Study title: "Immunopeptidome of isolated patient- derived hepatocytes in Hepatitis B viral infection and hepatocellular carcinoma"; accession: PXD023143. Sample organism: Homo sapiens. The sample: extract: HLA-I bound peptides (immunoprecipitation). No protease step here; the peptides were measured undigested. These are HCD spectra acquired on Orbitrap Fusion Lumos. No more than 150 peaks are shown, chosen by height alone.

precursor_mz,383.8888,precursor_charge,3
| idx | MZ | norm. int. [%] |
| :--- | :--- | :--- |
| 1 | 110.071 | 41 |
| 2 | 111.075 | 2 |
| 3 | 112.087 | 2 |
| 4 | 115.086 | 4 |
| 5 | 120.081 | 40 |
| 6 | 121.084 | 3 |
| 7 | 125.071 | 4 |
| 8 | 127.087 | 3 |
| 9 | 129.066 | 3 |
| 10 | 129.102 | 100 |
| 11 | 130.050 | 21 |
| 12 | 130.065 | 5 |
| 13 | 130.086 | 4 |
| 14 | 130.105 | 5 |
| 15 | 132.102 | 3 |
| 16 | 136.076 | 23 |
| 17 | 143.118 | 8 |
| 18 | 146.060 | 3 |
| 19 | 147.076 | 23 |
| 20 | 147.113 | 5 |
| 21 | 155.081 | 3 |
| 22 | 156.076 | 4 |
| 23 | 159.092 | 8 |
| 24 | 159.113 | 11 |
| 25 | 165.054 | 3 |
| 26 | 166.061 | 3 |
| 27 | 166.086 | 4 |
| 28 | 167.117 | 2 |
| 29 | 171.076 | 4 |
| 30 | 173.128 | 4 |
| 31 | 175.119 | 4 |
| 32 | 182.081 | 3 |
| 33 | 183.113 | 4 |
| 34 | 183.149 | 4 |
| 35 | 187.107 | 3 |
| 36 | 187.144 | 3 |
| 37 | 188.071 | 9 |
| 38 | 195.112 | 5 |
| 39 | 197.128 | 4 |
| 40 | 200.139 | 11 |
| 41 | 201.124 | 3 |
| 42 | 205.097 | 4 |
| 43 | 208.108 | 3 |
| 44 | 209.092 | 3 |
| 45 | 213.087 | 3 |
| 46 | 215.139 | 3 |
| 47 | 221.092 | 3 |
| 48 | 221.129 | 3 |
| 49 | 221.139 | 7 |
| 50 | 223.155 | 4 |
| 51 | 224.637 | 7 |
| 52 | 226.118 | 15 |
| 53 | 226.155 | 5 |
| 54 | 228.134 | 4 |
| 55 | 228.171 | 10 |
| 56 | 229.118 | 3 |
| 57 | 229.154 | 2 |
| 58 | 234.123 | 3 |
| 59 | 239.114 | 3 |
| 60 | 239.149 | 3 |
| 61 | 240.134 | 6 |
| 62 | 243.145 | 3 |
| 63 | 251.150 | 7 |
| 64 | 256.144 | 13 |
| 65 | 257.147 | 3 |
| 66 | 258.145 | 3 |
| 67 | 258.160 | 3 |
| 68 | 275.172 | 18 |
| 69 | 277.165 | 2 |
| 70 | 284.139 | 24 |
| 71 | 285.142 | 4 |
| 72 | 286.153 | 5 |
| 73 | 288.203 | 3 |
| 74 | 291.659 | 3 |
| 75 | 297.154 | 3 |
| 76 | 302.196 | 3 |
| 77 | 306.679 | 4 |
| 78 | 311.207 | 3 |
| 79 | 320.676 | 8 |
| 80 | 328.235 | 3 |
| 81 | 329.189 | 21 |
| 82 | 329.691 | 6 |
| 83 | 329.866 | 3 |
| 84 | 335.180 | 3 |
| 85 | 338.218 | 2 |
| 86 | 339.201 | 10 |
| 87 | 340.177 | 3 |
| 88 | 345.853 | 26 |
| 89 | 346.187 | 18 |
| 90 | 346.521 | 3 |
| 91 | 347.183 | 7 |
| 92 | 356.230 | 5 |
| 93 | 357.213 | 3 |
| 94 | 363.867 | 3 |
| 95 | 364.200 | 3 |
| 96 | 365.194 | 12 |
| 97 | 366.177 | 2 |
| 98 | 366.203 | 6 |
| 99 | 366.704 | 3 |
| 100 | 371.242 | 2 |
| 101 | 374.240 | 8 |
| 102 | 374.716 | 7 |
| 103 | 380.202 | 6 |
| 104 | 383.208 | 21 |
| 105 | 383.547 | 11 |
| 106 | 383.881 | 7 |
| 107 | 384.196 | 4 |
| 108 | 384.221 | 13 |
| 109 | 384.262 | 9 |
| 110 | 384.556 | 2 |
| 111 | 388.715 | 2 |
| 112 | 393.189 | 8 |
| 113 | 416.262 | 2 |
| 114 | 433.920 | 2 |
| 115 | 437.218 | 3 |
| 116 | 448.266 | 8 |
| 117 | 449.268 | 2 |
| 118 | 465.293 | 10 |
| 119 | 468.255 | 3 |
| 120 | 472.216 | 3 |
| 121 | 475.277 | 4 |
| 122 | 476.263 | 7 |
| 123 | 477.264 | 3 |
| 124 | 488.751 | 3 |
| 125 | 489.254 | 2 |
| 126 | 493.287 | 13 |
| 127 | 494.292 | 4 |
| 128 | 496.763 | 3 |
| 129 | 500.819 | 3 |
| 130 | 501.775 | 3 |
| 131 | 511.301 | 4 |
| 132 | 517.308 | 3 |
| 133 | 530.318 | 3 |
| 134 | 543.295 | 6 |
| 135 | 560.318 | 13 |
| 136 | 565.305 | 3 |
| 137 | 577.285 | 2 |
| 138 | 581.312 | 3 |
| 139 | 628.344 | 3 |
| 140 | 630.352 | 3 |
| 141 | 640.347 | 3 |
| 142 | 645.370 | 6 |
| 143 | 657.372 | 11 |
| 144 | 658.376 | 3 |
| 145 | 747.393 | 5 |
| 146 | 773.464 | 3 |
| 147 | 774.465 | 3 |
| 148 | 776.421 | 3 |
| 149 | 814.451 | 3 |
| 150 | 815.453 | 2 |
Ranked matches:
#1 KNIHPWVKQ (confidence 0.99)
Modified residues: none; Monoisotopic mass: 1148.6455 Da; Precursor mass error: -0.8 ppm; Matched intensity: 33%; Bond coverage: 7 of 8; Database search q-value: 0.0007; Protein: Carbamoyl-phosphate synthase [ammonia], mitochondrial (CPS1, P31327); Protein positions: 935-943; Observed mass: 1148.645 Da
Ion assignments: 110.071 imm(H), 147.076 y1, 383.208 int(PWV), 130.050 y1-NH3, 329.189 y5²⁺, 275.172 y2, 226.118 b2-NH3, 560.318 y4, 493.287 b4, 365.194 int(NIH), 657.372 y5, 339.201 b3-NH3, 465.293 a4, 159.092 imm(W), 320.676 y5-NH3²⁺, 374.240 y3, 476.263 b4-NH3, 329.691 y5²⁺ M+1, 380.202 b6-NH3²⁺, 543.295 y4-NH3, 356.230 b3, 475.277 b4-H2O, 511.301 int(PWVK), 494.292 b4 M+1, 776.421 b6, 477.264 b4-NH3 M+1, 328.235 a3, 243.145 b2, 357.213 y3-NH3, 129.066 y1-H2O, 658.376 y5 M+1, 640.347 y5-NH3, 258.145 y2-NH3, 111.075 imm(H) M+1, 338.218 b3-H2O, 388.715 b6²⁺